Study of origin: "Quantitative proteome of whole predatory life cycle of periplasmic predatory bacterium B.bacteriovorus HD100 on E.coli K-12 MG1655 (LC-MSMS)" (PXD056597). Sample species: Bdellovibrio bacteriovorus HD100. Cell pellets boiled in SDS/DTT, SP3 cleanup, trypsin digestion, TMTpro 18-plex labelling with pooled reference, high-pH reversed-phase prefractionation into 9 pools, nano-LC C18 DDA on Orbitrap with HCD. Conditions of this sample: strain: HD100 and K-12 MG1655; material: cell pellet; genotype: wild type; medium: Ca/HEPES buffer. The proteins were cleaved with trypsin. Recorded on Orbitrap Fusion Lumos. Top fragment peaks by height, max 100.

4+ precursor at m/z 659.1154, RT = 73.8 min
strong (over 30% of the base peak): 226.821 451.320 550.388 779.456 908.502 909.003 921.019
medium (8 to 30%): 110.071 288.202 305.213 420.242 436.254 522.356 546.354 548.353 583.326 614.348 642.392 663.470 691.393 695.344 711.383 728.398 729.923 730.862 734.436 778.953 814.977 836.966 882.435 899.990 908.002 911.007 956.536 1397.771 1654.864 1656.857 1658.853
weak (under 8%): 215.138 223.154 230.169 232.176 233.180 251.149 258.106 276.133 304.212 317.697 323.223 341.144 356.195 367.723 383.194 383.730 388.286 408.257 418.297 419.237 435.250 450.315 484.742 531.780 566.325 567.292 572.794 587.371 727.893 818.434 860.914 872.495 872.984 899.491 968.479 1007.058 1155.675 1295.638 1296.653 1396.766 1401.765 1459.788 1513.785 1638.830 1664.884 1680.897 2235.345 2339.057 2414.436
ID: [TMTpro]-MM[Oxidation]IADIHEQAPYLHIVK[TMTpro] - fairly high
Modifications: a TMTpro tag on the N-terminus, oxidation on M2 and a TMTpro tag on K17; Error: -1.6 ppm; Explained intensity: 19%; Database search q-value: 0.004; Species: Bdellovibrio bacteriovorus; Residues whose order the peaks leave open: M2-D5, I6-Q9, P11-Y12, L13-H14
Fragment matches: 550.388 is y2, 451.320 is y1, 436.254 is b1, 110.071 is immonium H, 730.862 is b10++, 663.470 is y3, 882.435 is b5, 695.344 is b9++, 305.213 is y5+++, 860.914 is b12++, 818.434 is b5-CH4SO, 587.371 is y7++, 408.257 is a1